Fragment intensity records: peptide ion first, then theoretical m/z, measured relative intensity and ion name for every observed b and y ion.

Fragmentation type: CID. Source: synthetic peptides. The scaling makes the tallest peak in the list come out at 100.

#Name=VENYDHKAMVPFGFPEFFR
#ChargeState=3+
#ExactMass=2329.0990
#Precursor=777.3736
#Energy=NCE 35
229.118 4 b2
235.132 1 y3++
322.187 1 y2
343.161 5 b3
348.179 4 y5++
443.706 2 b7++
450.224 5 y7++
469.256 5 y3
479.225 5 b8++
506.225 4 b4
544.745 11 b9++
572.285 87 y9++
594.279 81 b10++
598.298 4 y4
621.251 7 b5
621.819 18 y10++
642.806 8 b11++
687.339 4 y11++
695.351 80 y5
716.340 25 b12++
722.858 3 y12++
744.851 11 b13++
758.310 11 b6
818.385 37 b14++
842.420 15 y6
855.435 11 y14++
886.405 4 b7
899.441 53 y7
912.948 10 y15++
931.433 5 b16++
957.442 4 b8
994.480 3 y16++
1004.967 2 b17++
1046.509 20 y8
1051.501 18 y17++
1078.501 3 b18++
1088.483 11 b9
1116.023 1 y18++
1143.562 100 y9
1187.551 87 b10
1242.631 3 y10
1284.604 1 b11
1373.671 1 y11
1431.673 1 b12
1444.708 1 y12
1488.694 1 b13

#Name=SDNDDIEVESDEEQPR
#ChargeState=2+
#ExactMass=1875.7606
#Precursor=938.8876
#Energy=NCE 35
272.172 12 y2
317.109 2 b3
400.230 16 y3
432.136 5 b4
495.212 3 y8++
529.273 25 y4
544.746 3 y9++
547.163 15 b5
609.268 6 y10++
658.315 31 y5
660.247 32 b6
723.323 3 y12++
773.342 26 y6
780.837 3 y13++
789.290 26 b7
837.858 8 y14++
860.374 81 y7
888.358 47 b8
895.372 13 y15++
989.417 100 y8
1017.401 22 b9
1088.485 60 y9
1104.433 9 b10
1217.528 80 y10
1219.460 12 b11
1330.612 15 y11
1348.502 9 b12
1445.639 7 y12
1477.545 19 b13
1560.666 4 y13
1605.604 38 b14
1702.656 1 b15

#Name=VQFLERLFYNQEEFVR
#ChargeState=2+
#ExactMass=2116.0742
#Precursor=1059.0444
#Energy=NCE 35
375.203 7 b3
421.256 22 y3
488.287 2 b4
517.295 2 b8++
550.298 35 y4
616.291 1 y9++
617.329 3 b5
655.848 1 b10++
679.341 6 y5
719.878 1 b11++
750.883 100 y11++
773.430 23 b6
784.399 3 b12++
807.400 14 y6
815.405 6 y12++
848.920 2 b13++
871.947 7 y13++
886.515 15 b7
921.442 27 y7
922.454 17 b14++
945.481 18 y14++
1009.510 4 y15++
1033.583 34 b8
1084.506 43 y8
1196.646 27 b9
1231.574 58 y9
1310.689 19 b10
1344.658 50 y10
1438.748 11 b11
1500.759 1 y11
1567.790 38 b12
1629.802 1 y12
1696.833 31 b13
1742.886 1 y13
1843.901 7 b14
1889.954 1 y14
1942.970 19 b15

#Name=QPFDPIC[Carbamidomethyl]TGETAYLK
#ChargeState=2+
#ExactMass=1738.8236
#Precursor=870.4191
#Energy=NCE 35
260.197 2 y2
373.187 1 b3
391.208 1 y7++
423.260 8 y3
488.214 3 b4
494.297 6 y4
521.747 1 y9++
578.289 1 y10++
585.267 1 b5
595.345 10 y5
626.816 36 y11++
684.329 22 y12++
698.351 10 b6
724.388 4 y6
757.863 6 y13++
781.409 21 y7
806.390 6 y14++
858.381 1 b7
882.457 26 y8
959.429 1 b8
1016.451 2 b9
1042.487 100 y9
1145.493 5 b10
1155.571 5 y10
1252.624 50 y11
1317.578 1 b12
1367.651 5 y12
1480.641 1 b13
1514.720 3 y13
1593.725 2 b14
1611.772 1 y14

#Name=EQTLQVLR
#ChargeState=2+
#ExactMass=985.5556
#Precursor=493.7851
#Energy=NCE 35
175.119 22 y1
258.108 6 b2
258.169 6 y4++
288.203 48 y2
314.711 1 y5++
359.156 1 b3
365.235 5 y6++
387.271 67 y3
429.264 1 y7++
472.240 2 b4
515.330 100 y4
600.299 1 b5
628.414 13 y5
699.367 1 b6
729.462 26 y6
812.451 3 b7

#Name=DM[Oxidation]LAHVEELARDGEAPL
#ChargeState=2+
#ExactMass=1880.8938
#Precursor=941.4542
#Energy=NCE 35
263.070 1 b2
300.192 3 y3
376.154 4 b3
429.234 1 y4
447.191 2 b4
471.205 1 b8++
471.256 1 y9++
486.256 2 y5
535.777 1 y10++
563.266 1 b10++
584.250 10 b5
600.299 1 y11++
601.283 2 y6
641.316 3 b11++
649.833 1 y12++
683.318 11 b6
698.830 6 b12++
718.362 10 y13++
727.341 6 b13++
753.881 4 y14++
757.384 14 y7
791.862 46 b14++
810.423 18 y15++
812.361 9 b7
827.380 100 b15++
828.421 24 y8
875.907 25 b16++
883.941 22 y16++
1054.487 7 b9
1070.548 12 y10
1125.525 8 b10
1199.590 26 y11
1281.626 6 b11
1298.659 18 y12
1396.653 5 b12
1435.718 15 y13
1453.674 1 b13
1506.755 2 y14
1582.717 5 b14
1619.839 1 y15
1653.754 14 b15
1750.807 1 b16

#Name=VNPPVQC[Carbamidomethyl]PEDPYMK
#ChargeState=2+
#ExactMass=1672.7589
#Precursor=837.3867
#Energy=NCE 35
278.153 1 y2
311.171 1 b3
408.224 1 b4
440.199 1 y7++
441.217 1 y3
507.293 1 b5
520.215 1 y8++
538.269 4 y4
584.244 1 y9++
635.351 1 b6
653.296 1 y5
682.305 1 y11++
730.831 100 y12++
782.339 1 y6
787.853 1 y13++
795.382 1 b7
879.392 2 y7
892.435 1 b8
1021.477 1 b9
1039.422 2 y8
1136.504 2 b10
1167.481 1 y9
1233.557 1 b11
1266.549 1 y10
1363.602 1 y11
1396.620 1 b12
1460.655 1 y12
1527.661 1 b13

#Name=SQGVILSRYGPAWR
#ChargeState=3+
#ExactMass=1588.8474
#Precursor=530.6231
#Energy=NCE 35
175.119 1 y1
181.103 2 y2++
216.098 10 b2
265.148 1 y4++
273.119 3 b3
293.658 1 y5++
361.198 1 y2
372.188 5 b4
375.190 1 y6++
421.248 4 b8++
432.235 1 y3
453.241 2 y7++
485.272 3 b5
496.757 8 y8++
502.780 2 b9++
553.299 15 y9++
579.817 1 b11++
586.310 2 y5
598.356 1 b6
609.841 49 y10++
615.336 1 b12++
659.375 9 y11++
685.388 1 b7
687.886 100 y12++
708.375 1 b13++
749.373 3 y6
841.489 1 b8
905.474 1 y7
1004.552 1 b9
1061.574 1 b10

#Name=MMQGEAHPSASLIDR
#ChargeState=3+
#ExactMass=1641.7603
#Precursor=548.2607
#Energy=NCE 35
175.119 1 y1
258.661 1 y4++
263.088 9 b2
290.146 1 y2
302.177 1 y5++
381.211 1 y7++
391.147 5 b3
393.157 1 b7++
403.230 1 y3
429.738 8 y8++
441.683 1 b8++
448.168 1 b4
485.199 1 b9++
498.267 3 y9++
516.314 1 y4
520.718 1 b10++
533.786 10 y10++
564.234 1 b11++
577.211 1 b5
598.307 3 y11++
603.346 1 y5
620.776 1 b12++
626.818 64 y12++
648.248 1 b6
674.383 1 y6
677.318 1 b13++
690.847 100 y13++
734.832 1 b14++
756.367 39 y14++
761.415 1 y7
785.307 3 b7
858.468 6 y8
882.360 1 b8
995.527 1 y9
1040.429 1 b10
1066.564 1 y10
1127.461 1 b11
1195.607 1 y11
1240.545 1 b12
1252.628 1 y12